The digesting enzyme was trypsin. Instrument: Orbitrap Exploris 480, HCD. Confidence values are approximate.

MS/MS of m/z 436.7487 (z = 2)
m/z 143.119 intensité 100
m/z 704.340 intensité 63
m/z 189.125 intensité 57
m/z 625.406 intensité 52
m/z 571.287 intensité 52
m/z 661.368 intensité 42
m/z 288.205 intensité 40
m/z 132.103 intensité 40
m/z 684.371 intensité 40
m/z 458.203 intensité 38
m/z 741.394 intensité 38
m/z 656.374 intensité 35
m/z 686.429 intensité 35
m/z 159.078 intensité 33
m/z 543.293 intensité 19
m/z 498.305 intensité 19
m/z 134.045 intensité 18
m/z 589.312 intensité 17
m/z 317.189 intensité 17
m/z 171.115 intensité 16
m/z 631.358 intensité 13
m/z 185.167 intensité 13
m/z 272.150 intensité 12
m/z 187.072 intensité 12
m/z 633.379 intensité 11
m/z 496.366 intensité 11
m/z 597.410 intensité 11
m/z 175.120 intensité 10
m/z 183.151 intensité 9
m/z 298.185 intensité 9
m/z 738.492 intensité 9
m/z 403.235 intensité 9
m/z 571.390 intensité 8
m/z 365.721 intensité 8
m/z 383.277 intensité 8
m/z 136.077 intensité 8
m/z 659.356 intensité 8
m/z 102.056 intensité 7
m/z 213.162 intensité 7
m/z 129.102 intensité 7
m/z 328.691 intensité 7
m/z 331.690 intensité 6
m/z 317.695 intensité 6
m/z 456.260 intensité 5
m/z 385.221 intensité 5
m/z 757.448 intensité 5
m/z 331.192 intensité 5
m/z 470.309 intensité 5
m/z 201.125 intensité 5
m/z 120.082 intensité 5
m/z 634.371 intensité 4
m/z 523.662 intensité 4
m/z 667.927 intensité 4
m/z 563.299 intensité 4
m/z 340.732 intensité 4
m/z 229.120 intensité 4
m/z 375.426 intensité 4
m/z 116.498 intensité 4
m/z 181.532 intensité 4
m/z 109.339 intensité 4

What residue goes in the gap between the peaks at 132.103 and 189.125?
Delta = 57.022; match: glycine (G) (residue mass 57.021).

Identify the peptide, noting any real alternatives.
DADRIIGL
Assignment confidence: 99%
Could also be: none

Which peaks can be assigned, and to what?
132.103: y1, 189.125: y2, 571.390: y5, 686.429: y6, 187.072: b2, 458.203: b4, 571.287: b5, 684.371: b6, 741.394: b7, 171.115: y2-H2O, 159.078: a2, 543.293: a5, 656.374: a6, 383.277: int. RII, 385.221: int. DRI, 456.260: int. ADRI, 498.305: int. DRII

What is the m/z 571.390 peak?
The annotation at m/z 571.390 is y5, which stands for the last 5 residues (RIIGL), charge 1+.

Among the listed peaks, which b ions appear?
b2, b4, b5, b6 and b7.

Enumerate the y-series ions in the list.
y1, y2, y5 and y6.